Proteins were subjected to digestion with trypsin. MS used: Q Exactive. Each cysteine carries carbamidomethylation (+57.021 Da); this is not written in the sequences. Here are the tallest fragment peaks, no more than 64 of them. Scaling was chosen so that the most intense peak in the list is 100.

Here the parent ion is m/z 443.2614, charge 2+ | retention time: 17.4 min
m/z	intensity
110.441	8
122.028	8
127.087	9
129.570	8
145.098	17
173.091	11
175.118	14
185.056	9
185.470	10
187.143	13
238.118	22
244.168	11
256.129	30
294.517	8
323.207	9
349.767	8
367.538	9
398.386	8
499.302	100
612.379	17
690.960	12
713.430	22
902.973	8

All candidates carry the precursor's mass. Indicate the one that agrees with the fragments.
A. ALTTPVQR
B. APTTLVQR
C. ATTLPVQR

Candidate C. Matched b and y ions stand at 2 for A, 1 for B and 5 for C.

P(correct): 0.99
Fragment matches: 175.118 = y1 | 499.302 = y4 | 612.379 = y5 | 713.430 = y6 | 173.091 = b2 | 256.129 = b3-H2O | 145.098 = a2